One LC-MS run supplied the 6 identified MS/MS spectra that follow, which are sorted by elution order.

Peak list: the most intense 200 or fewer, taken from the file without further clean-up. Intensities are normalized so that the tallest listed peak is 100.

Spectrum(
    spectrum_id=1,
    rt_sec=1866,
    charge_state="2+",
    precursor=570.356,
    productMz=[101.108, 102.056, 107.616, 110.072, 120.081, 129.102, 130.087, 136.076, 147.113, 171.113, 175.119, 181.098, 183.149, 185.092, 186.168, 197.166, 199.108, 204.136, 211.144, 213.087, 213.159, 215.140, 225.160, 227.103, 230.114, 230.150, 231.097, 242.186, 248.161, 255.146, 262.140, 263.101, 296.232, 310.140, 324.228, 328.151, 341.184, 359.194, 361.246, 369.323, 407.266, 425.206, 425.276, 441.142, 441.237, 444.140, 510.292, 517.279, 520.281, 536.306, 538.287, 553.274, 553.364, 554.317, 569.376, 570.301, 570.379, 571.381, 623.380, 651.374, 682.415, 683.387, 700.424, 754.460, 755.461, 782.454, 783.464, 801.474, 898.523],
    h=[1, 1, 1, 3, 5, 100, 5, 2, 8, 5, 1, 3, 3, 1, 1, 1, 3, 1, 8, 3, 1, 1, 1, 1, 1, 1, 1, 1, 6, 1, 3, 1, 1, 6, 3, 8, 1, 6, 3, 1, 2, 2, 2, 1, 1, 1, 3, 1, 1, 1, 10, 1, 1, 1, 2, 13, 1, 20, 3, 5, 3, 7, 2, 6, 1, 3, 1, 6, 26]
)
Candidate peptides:
- LKPTEPLITK [confident]
Identified fragments: 101.108 is immonium K | 102.056 is immonium E | 129.102 is y1-H2O | 130.087 is y1-NH3 | 147.113 is y1 | 225.160 is b2-NH3 | 230.150 is y2-H2O | 242.186 is b2 | 248.161 is y2 | 310.140 is internal PTE-H2O | 324.228 is internal PLI | 328.151 is internal PTE | 361.246 is y3 | 425.206 is internal PTEP | 425.276 is internal PLIT | 441.237 is internal TEPL | 538.287 is internal PTEPL | 651.374 is internal PTEPLI | 682.415 is y6-H2O | 700.424 is y6 | 801.474 is y7 | 898.523 is y8

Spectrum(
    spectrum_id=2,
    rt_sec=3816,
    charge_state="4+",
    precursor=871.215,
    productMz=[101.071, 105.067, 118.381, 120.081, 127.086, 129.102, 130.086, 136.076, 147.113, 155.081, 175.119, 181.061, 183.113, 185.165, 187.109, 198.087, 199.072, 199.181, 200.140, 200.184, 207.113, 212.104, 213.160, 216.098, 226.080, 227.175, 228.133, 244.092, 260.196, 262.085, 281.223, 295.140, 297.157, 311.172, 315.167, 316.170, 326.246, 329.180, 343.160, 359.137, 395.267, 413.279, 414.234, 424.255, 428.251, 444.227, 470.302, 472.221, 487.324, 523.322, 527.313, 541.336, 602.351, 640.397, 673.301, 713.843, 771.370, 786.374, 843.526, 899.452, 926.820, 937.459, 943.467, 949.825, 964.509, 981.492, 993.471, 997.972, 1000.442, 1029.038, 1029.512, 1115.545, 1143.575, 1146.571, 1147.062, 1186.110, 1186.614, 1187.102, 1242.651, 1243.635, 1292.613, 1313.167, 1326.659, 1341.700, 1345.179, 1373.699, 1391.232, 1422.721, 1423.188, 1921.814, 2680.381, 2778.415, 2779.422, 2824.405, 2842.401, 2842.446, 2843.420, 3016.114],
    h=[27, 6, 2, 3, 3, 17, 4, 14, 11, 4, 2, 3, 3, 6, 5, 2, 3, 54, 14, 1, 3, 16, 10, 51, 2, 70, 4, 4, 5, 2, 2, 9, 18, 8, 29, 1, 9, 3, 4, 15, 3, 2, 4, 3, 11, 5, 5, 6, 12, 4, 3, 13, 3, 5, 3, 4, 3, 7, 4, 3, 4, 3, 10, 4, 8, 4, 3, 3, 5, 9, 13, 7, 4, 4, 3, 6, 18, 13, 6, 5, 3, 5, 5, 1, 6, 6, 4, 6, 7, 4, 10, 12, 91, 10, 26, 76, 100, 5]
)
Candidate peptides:
- ILVSQVPGGM[Oxidation]LSNLENQLRDQGASDKIDQVLK [probable]
Identified fragments: 101.071 is immonium Q | 129.102 is y1-H2O | 130.086 is y1-NH3 | 147.113 is y1 | 198.087 is internal GAS-H2O | 199.181 is a2 | 200.184 is a2 M+1 | 212.104 is internal PGG | 216.098 is internal GAS | 227.175 is b2 | 260.196 is y2 | 262.085 is internal GGM[Oxidation] | 297.157 is internal VSQ-H2O | 311.172 is internal VPGG | 315.167 is internal VSQ | 316.170 is internal VSQ M+1 | 326.246 is b3 | 343.160 is internal DQV | 359.137 is internal PGGM[Oxidation] | 395.267 is b4-H2O | 413.279 is b4 | 414.234 is internal VSQV | 428.251 is internal LVSQ | 470.302 is y4-NH3 | 472.221 is internal PGGM[Oxidation]L | 487.324 is y4 | 523.322 is b5-H2O | 541.336 is b5 | 602.351 is y5 | 640.397 is b6 | 843.526 is y7 | 964.509 is y17^2+ | 981.492 is b10-NH3 | 1029.038 is y18^2+ | 1146.571 is b21-NH3^2+ | 1186.110 is y21^2+ | 1242.651 is y22^2+ | 2824.405 is y26-H2O | 2842.446 is y26

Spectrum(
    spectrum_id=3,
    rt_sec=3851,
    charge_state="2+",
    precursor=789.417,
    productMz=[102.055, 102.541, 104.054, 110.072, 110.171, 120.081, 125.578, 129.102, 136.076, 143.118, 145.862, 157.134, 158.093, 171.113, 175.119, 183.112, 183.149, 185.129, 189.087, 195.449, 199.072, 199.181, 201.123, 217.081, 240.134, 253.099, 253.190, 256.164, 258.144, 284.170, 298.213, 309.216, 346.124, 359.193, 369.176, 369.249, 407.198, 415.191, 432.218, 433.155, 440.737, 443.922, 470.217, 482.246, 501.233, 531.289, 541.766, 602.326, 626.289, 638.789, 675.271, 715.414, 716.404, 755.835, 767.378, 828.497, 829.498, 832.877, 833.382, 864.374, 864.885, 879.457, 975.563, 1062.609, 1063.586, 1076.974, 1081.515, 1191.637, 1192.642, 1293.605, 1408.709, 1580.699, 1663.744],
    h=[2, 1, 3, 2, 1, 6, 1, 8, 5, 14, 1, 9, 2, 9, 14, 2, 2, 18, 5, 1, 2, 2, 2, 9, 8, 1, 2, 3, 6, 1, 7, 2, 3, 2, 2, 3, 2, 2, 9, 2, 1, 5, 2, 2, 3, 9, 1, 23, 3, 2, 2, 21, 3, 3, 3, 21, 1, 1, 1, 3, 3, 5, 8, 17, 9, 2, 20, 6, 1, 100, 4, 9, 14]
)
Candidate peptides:
- GLSEESFLLAVQER [confident]
Identified fragments: 102.055 is immonium E | 120.081 is immonium F | 143.118 is a2 | 158.093 is y1-NH3 | 171.113 is b2 | 175.119 is y1 | 240.134 is b3-H2O | 258.144 is b3 | 346.124 is internal SEE | 369.176 is b4-H2O | 415.191 is y3-NH3 | 432.218 is y3 | 433.155 is internal SEES | 531.289 is y4 | 602.326 is y5 | 715.414 is y6 | 828.497 is y7 | 829.498 is y7 M+1 | 975.563 is y8 | 1191.637 is y10 | 1192.642 is y10 M+1
Likely also present: LAIALAEKEGADMLM[Oxidation]ATDPDSDRFAC[Carbamidomethyl]AVR [z=4] - 185.129 is b2 | 298.213 is b3 | 369.249 is b4 | 879.457 is y7 | 1081.515 is y9 | 1293.605 is y11

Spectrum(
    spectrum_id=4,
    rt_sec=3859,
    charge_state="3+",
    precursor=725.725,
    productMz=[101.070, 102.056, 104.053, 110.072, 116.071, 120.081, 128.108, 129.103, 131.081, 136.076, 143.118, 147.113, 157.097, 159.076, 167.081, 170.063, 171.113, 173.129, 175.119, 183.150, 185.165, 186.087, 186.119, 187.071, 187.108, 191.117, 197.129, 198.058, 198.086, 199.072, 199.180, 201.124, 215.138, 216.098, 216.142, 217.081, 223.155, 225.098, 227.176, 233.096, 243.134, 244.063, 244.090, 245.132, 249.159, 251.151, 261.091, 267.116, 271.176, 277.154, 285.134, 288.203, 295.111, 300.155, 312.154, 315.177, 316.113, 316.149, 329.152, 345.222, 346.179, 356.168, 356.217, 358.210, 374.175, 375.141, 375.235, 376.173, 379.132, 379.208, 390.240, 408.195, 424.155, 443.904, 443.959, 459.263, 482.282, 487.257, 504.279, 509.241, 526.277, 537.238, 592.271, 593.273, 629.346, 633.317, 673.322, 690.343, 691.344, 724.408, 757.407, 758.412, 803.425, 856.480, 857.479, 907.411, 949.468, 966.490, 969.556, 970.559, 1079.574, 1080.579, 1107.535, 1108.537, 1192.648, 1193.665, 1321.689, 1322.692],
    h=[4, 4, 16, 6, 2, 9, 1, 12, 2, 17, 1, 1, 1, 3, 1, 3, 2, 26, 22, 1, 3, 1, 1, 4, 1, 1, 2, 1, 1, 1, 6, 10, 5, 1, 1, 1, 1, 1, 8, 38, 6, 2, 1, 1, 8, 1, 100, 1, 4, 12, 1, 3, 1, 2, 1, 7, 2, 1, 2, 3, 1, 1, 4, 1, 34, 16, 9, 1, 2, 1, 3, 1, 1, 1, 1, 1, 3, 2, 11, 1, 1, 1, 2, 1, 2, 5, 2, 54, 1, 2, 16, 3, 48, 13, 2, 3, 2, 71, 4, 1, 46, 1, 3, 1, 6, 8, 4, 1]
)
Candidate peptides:
- TVDSLKGQYDVLVGAFHLGR [confident]
Identified fragments: 101.070 is immonium Q | 110.072 is immonium H | 120.081 is immonium F | 136.076 is immonium Y | 173.129 is a2 | 175.119 is y1 | 201.124 is b2 | 315.177 is y5^2+ | 316.149 is b3 | 345.222 is y3 | 379.208 is y7^2+ | 482.282 is y4 | 629.346 is y5 | 757.407 is y7 | 758.412 is y7 M+1 | 856.480 is y8 | 857.479 is y8 M+1 | 969.556 is y9 | 970.559 is y9 M+1 | 1107.535 is b10 | 1108.537 is b10 M+1

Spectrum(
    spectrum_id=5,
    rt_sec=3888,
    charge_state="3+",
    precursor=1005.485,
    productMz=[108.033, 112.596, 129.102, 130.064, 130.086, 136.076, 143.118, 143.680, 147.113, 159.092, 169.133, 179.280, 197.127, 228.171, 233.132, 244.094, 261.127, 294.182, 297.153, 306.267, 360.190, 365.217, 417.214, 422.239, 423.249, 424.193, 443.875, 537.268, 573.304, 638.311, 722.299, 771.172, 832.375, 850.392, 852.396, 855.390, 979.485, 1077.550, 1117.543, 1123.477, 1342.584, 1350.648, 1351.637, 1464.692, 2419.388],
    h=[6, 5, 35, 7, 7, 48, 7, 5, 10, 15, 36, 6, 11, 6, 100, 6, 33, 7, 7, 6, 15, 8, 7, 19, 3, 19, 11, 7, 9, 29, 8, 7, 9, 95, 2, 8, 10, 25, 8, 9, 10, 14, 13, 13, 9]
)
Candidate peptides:
- M[Oxidation]LYGLGDGLNNWSINSADVKPDTDGAFK [probable]
Identified fragments: 129.102 is y1-H2O | 130.086 is y1-NH3 | 136.076 is immonium Y | 147.113 is y1 | 159.092 is immonium W | 197.127 is b2-CH4SO | 228.171 is internal VK | 233.132 is a2 | 244.094 is internal DGA | 261.127 is b2 | 294.182 is y2 | 360.190 is b3-CH4SO | 365.217 is y3 | 417.214 is b4-CH4SO | 422.239 is y4 | 424.193 is b3 | 537.268 is y5 | 638.311 is y6 | 832.375 is y8-H2O | 850.392 is y8 | 1077.550 is y10 | 1350.648 is y13 | 1464.692 is y14

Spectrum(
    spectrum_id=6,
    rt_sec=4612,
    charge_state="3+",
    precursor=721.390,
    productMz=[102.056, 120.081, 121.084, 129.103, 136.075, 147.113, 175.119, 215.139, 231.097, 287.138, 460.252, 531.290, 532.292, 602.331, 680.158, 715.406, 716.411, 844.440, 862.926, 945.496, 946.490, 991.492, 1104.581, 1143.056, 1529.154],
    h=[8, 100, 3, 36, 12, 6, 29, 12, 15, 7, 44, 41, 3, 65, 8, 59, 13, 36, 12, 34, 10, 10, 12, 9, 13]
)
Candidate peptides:
- IPKENFDLFITELAAGVER [probable]
Identified fragments: 102.056 is immonium E | 120.081 is immonium F | 121.084 is immonium F M+1 | 175.119 is y1 | 215.139 is internal IT | 231.097 is internal TE | 287.138 is y2-NH3 | 460.252 is y4 | 531.290 is y5 | 532.292 is y5 M+1 | 602.331 is y6 | 715.406 is y7 | 716.411 is y7 M+1 | 844.440 is y8 | 945.496 is y9 | 1104.581 is b9

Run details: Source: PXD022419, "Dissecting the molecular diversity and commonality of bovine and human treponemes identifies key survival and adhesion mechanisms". Experimental condition: material: cell pellet. Protein digestion was performed with trypsin. Analysis was carried out on Q Exactive.